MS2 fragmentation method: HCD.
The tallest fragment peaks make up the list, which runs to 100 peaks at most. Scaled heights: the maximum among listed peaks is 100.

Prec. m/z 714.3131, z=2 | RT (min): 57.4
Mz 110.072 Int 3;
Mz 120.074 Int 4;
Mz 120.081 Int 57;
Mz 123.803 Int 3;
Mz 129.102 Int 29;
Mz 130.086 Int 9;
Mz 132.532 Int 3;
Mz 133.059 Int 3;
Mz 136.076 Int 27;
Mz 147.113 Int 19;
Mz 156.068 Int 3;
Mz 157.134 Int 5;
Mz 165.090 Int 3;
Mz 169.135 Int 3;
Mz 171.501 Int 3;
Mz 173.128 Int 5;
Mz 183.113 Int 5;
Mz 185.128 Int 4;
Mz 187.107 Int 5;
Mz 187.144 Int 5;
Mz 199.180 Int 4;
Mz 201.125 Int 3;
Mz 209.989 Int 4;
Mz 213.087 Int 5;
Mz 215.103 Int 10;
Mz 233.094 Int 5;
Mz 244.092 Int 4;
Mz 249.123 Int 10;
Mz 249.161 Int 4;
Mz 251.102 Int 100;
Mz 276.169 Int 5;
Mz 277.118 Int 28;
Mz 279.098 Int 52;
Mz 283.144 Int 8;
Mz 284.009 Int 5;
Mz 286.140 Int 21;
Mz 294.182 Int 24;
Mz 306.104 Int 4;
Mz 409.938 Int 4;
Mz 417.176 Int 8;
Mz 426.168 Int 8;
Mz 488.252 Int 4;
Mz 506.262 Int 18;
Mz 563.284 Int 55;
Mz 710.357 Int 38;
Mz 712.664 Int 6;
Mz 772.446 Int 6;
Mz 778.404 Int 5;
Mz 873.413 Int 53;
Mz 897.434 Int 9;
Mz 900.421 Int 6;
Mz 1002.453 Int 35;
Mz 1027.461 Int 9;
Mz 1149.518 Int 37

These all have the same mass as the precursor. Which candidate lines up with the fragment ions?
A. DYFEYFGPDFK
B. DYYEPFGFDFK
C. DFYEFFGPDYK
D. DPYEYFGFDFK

Choose A, DYFEYFGPDFK. The b and y ions that match come to 10 for A, 4 for B, 4 for C and 3 for D.

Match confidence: almost certain, 99%
Fragment ions: Imm-F = 120.08, y1-H2O = 129.10, y1-NH3 = 130.09, Imm-Y = 136.08, y1 = 147.11, PD internal = 213.09, FE-CO internal = 249.12, a2 = 251.10, y2-H2O = 276.17, FE internal = 277.12, b2 = 279.10, y2 = 294.18, FGPD internal = 417.18, b3 = 426.17, y4-H2O = 488.25, y4 = 506.26, y5 = 563.28, y6 = 710.36, y7 = 873.41, y8 = 1002.45, y9 = 1149.52